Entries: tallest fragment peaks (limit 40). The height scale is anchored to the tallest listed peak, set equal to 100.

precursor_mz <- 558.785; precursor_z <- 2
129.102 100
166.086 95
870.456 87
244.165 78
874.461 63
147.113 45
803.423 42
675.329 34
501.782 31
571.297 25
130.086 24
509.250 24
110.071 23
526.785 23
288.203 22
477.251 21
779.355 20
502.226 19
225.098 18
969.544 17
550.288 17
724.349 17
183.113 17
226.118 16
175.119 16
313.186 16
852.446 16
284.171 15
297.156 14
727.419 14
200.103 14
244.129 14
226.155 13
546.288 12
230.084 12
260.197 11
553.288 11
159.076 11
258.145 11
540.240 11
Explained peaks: 147.113 = y1 +K; 284.171 = y2 +H; 571.297 = y4 +PW(+3.99); 870.456 = y8; 509.250 = y9 2+ +M(+15.99); 129.102 = y1-H2O; 130.086 = y1-NH3; 553.288 = y4-H2O; 477.251 = y9-CH4SO 2+; 183.113 = b2-CH4SO; 297.156 = b4-CH4SO; 526.785 = prec-CH4SO 2+; 110.071 = imm. H
Top candidate: VM(+15.99)GGGKPW(+3.99)HK
Confidence: 90%
Alternative assignments: none in contention
Modified residues: oxidation on M2 and oxidation to kynurenine on W8; Calculated monoisotopic mass: 1115.5546 Da; Explained intensity: 39%; Cleavages seen: 5 of 9; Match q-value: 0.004; Neutral mass: 1115.555 Da; Order not fixed by the main ion series: G3-K6, P7-W8

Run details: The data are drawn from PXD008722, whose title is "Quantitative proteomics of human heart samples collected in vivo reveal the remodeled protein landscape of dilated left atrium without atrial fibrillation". The material is from Homo sapiens. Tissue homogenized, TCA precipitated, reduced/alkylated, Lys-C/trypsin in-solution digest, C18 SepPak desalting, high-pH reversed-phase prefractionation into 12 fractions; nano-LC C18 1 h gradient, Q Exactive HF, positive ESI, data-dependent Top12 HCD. Experimental condition: material: right atrium biopsy; clinical group: mitral valve regurgitation; fraction: 3. The proteins underwent trypsin digestion. Peptides were fragmented with HCD.